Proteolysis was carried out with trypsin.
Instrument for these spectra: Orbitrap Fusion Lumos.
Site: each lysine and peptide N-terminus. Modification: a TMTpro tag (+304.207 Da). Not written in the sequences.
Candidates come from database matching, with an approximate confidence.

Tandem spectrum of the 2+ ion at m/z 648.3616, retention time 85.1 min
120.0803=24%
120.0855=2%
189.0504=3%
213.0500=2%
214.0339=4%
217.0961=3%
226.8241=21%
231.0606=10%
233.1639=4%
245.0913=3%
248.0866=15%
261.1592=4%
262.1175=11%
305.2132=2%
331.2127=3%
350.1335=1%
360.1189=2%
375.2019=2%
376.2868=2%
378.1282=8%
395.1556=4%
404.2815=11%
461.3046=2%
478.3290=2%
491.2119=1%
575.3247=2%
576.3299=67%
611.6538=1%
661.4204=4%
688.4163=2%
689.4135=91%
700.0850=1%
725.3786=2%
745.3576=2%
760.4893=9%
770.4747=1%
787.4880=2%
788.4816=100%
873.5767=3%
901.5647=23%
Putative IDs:
* VGDIVIFND (confident)
Mods: only the fixed ones
Monoisotopic mass: 1294.7094 Da
Intensity explained: 88%
Backbone bonds with an ion: 7 of 8
Stretches of unproven order: N8-D9
Ions assigned: 788.4816 = b5, 689.4135 = b4, 576.3299 = b3, 120.0803 = immonium F, 901.5647 = b6, 248.0866 = y2, 404.2815 = b1, 262.1175 = internal FN, 231.0606 = y2-NH3, 760.4893 = a5, 378.1282 = y3-NH3, 661.4204 = a4, 233.1639 = internal IF-CO, 395.1556 = y3, 261.1592 = internal IF, 873.5767 = a6, 376.2868 = a1, 305.2132 = tag ion, 461.3046 = b2, 375.2019 = internal IFN, 770.4747 = b5-H2O, 491.2119 = y4-NH3